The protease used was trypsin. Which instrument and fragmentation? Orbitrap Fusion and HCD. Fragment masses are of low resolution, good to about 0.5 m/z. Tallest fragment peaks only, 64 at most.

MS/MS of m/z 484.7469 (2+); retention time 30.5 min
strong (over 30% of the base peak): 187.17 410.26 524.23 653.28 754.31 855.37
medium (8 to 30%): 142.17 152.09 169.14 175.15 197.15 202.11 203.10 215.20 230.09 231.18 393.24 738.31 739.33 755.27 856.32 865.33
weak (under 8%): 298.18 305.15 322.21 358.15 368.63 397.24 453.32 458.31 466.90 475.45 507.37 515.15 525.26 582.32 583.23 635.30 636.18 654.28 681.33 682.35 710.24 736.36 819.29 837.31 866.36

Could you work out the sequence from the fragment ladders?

The neutral mass is 967.479 Da for the 2+ precursor at m/z 484.7469.

y ions, from the C-terminus, starting at water plus a proton (19.018):
y1 175.15: +156.13 = R
y2 322.21: +147.06 = F
y3 393.24: +71.03 = A
y4 524.23: +130.99 = M
y5 653.28: +129.05 = E
y6 754.31: +101.03 = T
y7 855.37: +101.06 = T
Last y ion to MH+: 113.12 = L/I

Match = LTTEMAFR, mass (calc.) = 967.480 Da. The steps do not tell L from I, so the letters chosen there are not shown by the ladders.

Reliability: 0.99
Interpreted peaks: y1 at 175.15 | a2 at 187.17 | b2-H2O at 197.15 | b2 at 215.20 | b3-H2O at 298.18 | y2-NH3 at 305.15 | y2 at 322.21 | y3 at 393.24 | y4 at 524.23 | y4+i at 525.26 | y5-H2O at 635.30 | y5 at 653.28 | y5+i at 654.28 | y6-H2O at 736.36 | y6 at 754.31 | y6+i at 755.27 | y7-H2O at 837.31 | y7 at 855.37 | y7+i at 856.32